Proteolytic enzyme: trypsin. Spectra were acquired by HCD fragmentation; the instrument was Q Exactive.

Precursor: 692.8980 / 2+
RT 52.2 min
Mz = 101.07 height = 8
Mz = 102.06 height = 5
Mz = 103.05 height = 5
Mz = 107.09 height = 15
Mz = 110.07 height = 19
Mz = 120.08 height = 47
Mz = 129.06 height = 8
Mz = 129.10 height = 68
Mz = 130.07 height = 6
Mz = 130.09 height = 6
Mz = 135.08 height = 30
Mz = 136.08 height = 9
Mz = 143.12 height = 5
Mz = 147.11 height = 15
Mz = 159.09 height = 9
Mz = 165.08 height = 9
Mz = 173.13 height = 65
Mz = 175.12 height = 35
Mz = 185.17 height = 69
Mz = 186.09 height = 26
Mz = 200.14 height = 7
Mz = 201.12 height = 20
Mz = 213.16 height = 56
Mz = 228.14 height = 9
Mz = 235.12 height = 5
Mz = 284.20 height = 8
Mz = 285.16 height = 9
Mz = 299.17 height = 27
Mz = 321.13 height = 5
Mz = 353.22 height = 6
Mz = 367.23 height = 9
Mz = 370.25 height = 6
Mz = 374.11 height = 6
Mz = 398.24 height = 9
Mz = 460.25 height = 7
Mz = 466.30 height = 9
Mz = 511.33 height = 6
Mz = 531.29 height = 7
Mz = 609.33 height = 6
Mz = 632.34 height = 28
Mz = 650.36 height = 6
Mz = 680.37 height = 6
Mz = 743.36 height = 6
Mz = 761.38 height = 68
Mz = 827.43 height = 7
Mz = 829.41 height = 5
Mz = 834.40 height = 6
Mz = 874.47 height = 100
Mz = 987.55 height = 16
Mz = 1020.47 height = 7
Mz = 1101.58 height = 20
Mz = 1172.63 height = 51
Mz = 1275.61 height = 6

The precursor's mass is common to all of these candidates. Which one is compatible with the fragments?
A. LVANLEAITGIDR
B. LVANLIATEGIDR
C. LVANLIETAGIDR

C, which is LVANLIETAGIDR. Matched b and y ions: 10 for A, 11 for B and 13 for C.

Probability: 0.99
Peaks accounted for:
* 102.06 = imm. E
* 175.12 = y1
* 185.17 = a2
* 186.09 = int(AN)
* 200.14 = int(NL-28)
* 213.16 = b2
* 228.14 = int(NL)
* 284.20 = b3
* 285.16 = int(VAN)
* 299.17 = int(ANL)
* 370.25 = a4
* 398.24 = b4
* 460.25 = y4
* 511.33 = b5
* 531.29 = y5
* 632.34 = y6
* 761.38 = y7
* 874.47 = y8
* 987.55 = y9
* 1101.58 = y10
* 1172.63 = y11